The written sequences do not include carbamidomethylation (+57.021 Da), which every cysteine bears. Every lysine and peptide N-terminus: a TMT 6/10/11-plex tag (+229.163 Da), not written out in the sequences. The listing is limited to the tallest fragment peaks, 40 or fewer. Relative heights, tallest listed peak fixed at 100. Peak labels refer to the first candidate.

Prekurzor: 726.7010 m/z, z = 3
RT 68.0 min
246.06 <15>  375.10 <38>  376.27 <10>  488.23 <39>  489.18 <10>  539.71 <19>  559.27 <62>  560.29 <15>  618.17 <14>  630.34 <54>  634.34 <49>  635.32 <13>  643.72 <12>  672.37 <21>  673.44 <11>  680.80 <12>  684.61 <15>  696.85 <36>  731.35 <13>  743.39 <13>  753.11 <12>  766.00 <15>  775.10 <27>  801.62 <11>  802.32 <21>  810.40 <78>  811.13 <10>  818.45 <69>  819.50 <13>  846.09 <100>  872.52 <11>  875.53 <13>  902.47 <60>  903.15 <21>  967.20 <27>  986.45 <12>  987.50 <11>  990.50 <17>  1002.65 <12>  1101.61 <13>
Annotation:
246.06	y2
375.10	y3
488.23	y4
559.27	y5
630.34	y6
743.39	y7
872.52	y8
987.50	y9
1101.61	y11
680.80	y14++
634.34	b4
818.45	b6
875.53	b7
990.50	b8
775.10	b14++
810.40	b15++
846.09	b16++
902.47	b17++
967.20	b18++
1002.65	b19++
766.00	b14-H2O++
376.27	y3 isotope
489.18	y4 isotope
560.29	y5 isotope
635.32	b4 isotope
819.50	b6 isotope
Proposed peptide: DFAAALGDSGGDELAALEAR
Chance of being right: 99%
Modified residues: only the fixed ones
Monoisotopic mass: 2177.0803 Da
Explained intensity: 78%
Bonds covered: 14 of 19
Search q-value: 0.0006
From protein: Uncharacterized protein (PECAL_4P24010, A0A8J2SQS2)
Position in protein: 97-116
Measured neutral mass: 2177.081 Da

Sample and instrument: Sample source (organism): Pelagomonas calceolata. Sample details: strain: CCMP1756; material: cells; medium: Aquil synthetic seawater; mixed conditions: iron replete, deplete and resupply at high and low light, day and night, plus pooled reference; fraction: 4. The enzyme used for digestion was trypsin. Acquisition details: instrument LTQ Orbitrap Velos, fragmentation CID. Low-resolution MS/MS; allow 0.5 m/z on fragment masses.